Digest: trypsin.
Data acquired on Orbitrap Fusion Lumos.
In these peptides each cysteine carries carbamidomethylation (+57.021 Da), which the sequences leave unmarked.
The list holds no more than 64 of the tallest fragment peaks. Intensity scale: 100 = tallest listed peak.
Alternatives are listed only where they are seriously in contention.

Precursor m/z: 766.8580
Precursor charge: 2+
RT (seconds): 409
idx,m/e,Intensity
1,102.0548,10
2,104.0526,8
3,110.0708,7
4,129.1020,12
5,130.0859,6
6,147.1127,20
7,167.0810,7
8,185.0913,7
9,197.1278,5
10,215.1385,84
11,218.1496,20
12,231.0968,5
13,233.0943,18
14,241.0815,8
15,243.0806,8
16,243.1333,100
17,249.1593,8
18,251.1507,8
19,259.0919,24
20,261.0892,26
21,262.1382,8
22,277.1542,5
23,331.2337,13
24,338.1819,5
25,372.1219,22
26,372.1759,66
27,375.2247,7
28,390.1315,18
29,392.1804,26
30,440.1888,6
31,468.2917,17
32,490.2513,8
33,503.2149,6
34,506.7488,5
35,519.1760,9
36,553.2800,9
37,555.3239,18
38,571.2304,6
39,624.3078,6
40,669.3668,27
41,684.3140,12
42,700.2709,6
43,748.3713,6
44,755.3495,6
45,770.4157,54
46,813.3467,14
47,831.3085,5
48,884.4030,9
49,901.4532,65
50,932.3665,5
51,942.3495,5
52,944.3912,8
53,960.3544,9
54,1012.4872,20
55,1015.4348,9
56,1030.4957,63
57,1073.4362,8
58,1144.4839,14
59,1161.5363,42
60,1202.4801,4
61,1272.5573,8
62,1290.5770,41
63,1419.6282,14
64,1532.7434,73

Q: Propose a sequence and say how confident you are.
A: IEEMEMTNSHLAK
Match confidence: confident, 99%

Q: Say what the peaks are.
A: 102.0548 [imm. E], 104.0526 [imm. M], 110.0708 [imm. H], 129.1020 [y1-18], 130.0859 [y1-17], 147.1127 [y1], 215.1385 [a2], 218.1496 [y2], 231.0968 [internal-EE-28], 233.0943 [internal-MT], 241.0815 [internal-EE-18], 243.0806 [internal-EM-18], 243.1333 [b2], 251.1507 [internal-HL], 259.0919 [internal-EE], 261.0892 [internal-EM], 331.2337 [y3], 338.1819 [internal-SHL], 372.1219 [internal-EEM-18], 372.1759 [b3], 390.1315 [internal-EEM], 440.1888 [internal-TNSH], 468.2917 [y4], 503.2149 [b4], 506.7488 [y9-18^2], 519.1760 [internal-EEME], 555.3239 [y5], 669.3668 [y6], 770.4157 [y7], 901.4532 [y8], 1012.4872 [y9-18], 1030.4957 [y9], 1161.5363 [y10], 1202.4801 [b10], 1272.5573 [y11-18], 1290.5770 [y11], 1419.6282 [y12]

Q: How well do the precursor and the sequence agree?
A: Theory gives m/z 766.8578; the error is then +0.2 ppm.

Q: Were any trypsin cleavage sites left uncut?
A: There are none.